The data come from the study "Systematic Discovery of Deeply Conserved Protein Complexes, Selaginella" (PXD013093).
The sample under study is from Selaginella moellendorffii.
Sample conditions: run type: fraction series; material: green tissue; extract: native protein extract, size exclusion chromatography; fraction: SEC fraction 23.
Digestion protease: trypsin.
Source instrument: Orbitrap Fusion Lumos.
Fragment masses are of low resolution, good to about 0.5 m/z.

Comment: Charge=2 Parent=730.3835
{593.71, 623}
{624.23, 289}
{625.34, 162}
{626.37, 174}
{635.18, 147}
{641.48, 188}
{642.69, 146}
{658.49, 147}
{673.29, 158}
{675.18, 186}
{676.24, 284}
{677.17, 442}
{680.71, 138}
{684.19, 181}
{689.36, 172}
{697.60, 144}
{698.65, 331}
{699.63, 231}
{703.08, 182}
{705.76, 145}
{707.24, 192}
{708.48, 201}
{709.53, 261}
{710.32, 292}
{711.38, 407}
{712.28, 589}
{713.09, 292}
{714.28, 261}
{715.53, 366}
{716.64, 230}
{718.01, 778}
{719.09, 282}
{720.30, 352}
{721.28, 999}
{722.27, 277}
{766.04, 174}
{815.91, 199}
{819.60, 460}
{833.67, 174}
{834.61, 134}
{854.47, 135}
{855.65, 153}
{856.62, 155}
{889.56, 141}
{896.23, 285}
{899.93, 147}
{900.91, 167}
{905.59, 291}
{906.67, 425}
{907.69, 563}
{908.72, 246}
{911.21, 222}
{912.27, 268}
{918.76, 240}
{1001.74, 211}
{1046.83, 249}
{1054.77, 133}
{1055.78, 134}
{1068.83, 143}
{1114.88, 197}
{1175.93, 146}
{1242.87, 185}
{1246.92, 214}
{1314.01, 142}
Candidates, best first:
* NVAEQVNM[+15.9949]VLQAK (confidence 0.99)
Mods: oxidation on M8; Chemical formula: C61H106N18O21S; Theoretical neutral mass: 1458.7501 Da; Mass error: +1.6 ppm; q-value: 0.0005; Protein: Prefoldin subunit 5 (SELMODRAFT_236211, D8RIJ2); Position in protein: 123-135; Protein's organism: Selaginella moellendorffii; Stretches of unproven order: N1-V6, N7-K13
Peak annotations: y7 819.60; b6 641.48; b6-NH3 or y11 2+ 624.23; parent-H2O 2+ 721.28